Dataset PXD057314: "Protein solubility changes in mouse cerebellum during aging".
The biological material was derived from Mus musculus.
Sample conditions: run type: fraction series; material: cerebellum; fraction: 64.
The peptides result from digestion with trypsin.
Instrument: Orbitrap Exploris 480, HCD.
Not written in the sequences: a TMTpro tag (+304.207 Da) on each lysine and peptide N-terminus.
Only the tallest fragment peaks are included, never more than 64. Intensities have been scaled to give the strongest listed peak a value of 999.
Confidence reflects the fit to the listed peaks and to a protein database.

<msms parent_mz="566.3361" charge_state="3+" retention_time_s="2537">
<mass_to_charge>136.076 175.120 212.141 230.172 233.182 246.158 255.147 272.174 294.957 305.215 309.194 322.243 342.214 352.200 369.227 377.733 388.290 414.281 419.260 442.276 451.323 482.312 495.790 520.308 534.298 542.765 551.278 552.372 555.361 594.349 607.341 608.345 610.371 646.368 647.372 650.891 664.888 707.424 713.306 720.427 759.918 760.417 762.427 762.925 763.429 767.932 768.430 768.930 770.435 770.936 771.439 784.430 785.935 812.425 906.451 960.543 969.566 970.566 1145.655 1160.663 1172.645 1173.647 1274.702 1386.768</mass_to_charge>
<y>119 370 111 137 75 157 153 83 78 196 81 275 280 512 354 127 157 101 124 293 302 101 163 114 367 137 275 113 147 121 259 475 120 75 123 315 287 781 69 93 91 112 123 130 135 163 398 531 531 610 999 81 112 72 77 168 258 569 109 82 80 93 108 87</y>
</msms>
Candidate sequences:
1. TNSLNRPGALPPR 99%
Modified residues: only the fixed ones | Formula: C67[13C]7H126N22[15N]2O21 | Theoretical neutral mass: 1695.9705 Da | Precursor mass error: +9.4 ppm | Explained intensity: 32% | Bonds covered: 10 of 12 | From protein: SH3 domain-containing kinase-binding protein 1 (Sh3kbp1, Q8R550) | Protein's organism: Mus musculus | Order not fixed by the main ion series: N5-R6, G8-A9
What each peak is:
- y7, 707.424
- y3-17, 352.200
- b9^2, 608.345
- y1, 175.120
- y3, 369.227
- b10^2, 664.888
- b3, 607.341
- intact tag, 305.215
- y9-17, 960.543
- b6^2, 495.790
- y2-17, 255.147
- y6, 610.371
- b2, 520.308
- y12-17, 1274.702
- y4, 482.312
- b4, 720.427
- y2, 272.174
- y11-17, 1160.663
- y12^2, 646.368